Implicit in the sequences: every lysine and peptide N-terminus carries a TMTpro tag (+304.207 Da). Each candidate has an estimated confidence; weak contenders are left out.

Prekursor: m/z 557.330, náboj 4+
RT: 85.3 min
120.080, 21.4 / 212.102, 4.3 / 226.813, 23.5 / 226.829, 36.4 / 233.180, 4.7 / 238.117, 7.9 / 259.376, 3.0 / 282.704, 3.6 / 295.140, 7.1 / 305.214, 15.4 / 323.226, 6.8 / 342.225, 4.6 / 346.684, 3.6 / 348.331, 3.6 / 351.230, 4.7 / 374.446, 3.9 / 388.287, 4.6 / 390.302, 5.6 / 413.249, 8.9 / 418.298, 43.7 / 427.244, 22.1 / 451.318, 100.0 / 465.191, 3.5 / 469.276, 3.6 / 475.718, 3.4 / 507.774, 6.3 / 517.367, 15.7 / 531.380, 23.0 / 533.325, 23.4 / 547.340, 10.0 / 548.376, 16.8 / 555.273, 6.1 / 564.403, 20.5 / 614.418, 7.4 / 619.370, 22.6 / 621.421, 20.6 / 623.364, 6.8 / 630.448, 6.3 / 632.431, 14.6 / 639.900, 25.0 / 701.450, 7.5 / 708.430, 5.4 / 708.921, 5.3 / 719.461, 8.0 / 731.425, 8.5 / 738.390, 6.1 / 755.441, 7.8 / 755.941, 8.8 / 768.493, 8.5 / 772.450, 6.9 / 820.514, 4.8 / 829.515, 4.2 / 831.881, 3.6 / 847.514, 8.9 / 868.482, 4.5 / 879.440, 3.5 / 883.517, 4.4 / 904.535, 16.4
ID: LLTSQGPGTAIDFGLK (very high, 99%)
Modifications: only the fixed ones
Explained intensity: 49%
Bonds covered: 11 of 15
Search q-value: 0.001
Order not fixed by the main ion series: P7-I11
Labelled peaks: 451.318 -> y_1; 418.298 -> b_1; 531.380 -> b_2; 120.080 -> imm F; 621.421 -> y_3; 564.403 -> y_2; 904.535 -> b_6; 305.214 -> cleaved tag; 632.431 -> b_3; 847.514 -> b_5; 768.493 -> y_4; 719.461 -> b_4; 701.450 -> b_4-H2O; 614.418 -> b_3-H2O; 555.273 -> int(PGTAID); 390.302 -> a_1; 883.517 -> y_5; 212.102 -> int(GPG); 829.515 -> b_5-H2O; 282.704 -> y_2^2

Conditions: The protein sample was treated with trypsin for digestion. Instrument = Orbitrap Fusion Lumos.